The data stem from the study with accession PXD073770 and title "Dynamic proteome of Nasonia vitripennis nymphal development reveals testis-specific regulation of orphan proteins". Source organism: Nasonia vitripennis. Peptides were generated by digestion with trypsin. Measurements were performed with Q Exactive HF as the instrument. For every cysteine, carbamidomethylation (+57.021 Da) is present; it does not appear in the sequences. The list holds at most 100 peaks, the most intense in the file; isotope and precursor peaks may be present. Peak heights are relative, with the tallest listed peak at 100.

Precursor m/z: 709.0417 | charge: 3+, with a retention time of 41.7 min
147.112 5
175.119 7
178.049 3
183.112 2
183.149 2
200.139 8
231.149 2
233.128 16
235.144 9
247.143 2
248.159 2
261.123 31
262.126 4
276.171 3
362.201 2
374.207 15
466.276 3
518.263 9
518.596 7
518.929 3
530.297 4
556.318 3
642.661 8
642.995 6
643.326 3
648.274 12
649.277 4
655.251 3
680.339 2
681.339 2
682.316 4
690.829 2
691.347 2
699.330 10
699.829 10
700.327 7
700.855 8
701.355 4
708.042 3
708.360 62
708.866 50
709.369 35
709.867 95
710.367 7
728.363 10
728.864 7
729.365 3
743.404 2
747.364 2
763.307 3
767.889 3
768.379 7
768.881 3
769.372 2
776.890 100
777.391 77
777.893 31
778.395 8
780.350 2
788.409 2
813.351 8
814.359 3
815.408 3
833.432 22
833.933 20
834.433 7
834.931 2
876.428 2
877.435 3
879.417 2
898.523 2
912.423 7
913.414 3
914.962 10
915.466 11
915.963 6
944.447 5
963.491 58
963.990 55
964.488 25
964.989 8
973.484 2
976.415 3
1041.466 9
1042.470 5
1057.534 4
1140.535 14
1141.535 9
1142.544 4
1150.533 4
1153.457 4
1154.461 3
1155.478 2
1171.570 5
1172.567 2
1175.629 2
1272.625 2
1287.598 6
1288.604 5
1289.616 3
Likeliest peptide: AKPYLPPSEEDRIYPPPR
Certainty: 99%
Close rivals: -
Mods: none
Molecular formula: C98H149N25O28
Monoisotopic mass: 2124.1004 Da
Precursor error: +1.4 ppm
Bond coverage: 8 of 17
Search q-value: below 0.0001
Matched peaks:
* 175.119 = y1 +R
* 466.276 = y4 +PPP
* 898.523 = y7 +RIY
* 728.363 = y12^2
* 776.890 = y13^2 +P
* 833.432 = y14^2 +L
* 914.962 = y15^2 +Y
* 963.491 = y16^2 +P
* 642.661 = y16^3
* 200.139 = b2 +AK
* 767.889 = y13-18^2
* 768.379 = y13-17^2
* 183.112 = b2-17
* 556.318 = b5-17
* 233.128 = PY-28 internal
* 261.123 = PY internal
* 374.207 = PYL internal
* 262.126 = PY internal+i
* 642.995 = y16^3+i
* 643.326 = y16^3+2i
* 728.864 = y12^2+i
* 729.365 = y12^2+2i
* 768.881 = y13-17^2+i
* 777.391 = y13^2+i
* 777.893 = y13^2+2i
* 778.395 = y13^2+3i
* 833.933 = y14^2+i
* 834.433 = y14^2+2i
* 834.931 = y14^2+3i
* 915.466 = y15^2+i
* 915.963 = y15^2+2i
* 963.990 = y16^2+i
* 964.488 = y16^2+2i
* 964.989 = y16^2+3i
Likely co-fragmented peptide: KFVEVMTEYNR, charge 2, m/z 708.36; its peaks: b2 276.171, y5 682.316, y6 813.351, y7 912.423, y8 1041.466, y9 1140.535, y10 1287.598